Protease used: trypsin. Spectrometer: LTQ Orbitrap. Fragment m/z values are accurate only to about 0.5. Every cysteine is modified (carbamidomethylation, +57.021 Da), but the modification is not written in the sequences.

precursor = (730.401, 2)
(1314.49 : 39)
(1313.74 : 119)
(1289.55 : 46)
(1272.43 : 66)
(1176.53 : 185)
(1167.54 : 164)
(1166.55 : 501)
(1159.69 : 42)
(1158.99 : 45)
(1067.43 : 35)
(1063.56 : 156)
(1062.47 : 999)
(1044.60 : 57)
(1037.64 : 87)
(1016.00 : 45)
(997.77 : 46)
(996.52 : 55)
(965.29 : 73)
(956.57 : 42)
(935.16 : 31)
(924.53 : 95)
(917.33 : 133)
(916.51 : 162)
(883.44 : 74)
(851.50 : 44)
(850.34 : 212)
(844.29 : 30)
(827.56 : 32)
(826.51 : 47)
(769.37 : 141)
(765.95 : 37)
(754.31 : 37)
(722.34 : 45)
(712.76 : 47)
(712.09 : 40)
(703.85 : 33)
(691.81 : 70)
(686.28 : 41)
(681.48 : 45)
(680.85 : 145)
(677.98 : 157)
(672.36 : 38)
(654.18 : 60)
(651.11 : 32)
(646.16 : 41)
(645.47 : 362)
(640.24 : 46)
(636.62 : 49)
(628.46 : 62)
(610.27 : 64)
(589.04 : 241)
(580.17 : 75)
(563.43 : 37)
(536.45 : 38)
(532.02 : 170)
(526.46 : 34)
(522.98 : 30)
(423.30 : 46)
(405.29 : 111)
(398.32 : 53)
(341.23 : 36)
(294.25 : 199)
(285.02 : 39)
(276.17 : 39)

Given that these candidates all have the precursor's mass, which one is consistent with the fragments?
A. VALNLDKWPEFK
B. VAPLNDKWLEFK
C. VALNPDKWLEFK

Final answer: C, VALNPDKWLEFK. How many b and y ions does each candidate match? 14 for A, 14 for B and 19 for C.

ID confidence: 99%
Fragment annotation: y2 +FK = 294.25, y3 +E = 423.30, y4 +L = 536.45, y5 +W = 722.34, y6 +K = 850.34, y8 +PD = 1062.47, y8 2+ = 532.02, y9 +N = 1176.53, y9 2+ = 589.04, y10 +L = 1289.55, y10 2+ = 645.47, y11 2+ +A = 680.85, b4 = 398.32, b6 +PD = 610.27, b8 +KW = 924.53, b9 +L = 1037.64, b10 +E = 1166.55, b11 +F = 1313.74, y2-H2O = 276.17, y3-H2O = 405.29, y8-H2O = 1044.60, y6 iso1 = 851.50, y8 iso1 = 1063.56, b10 iso1 = 1167.54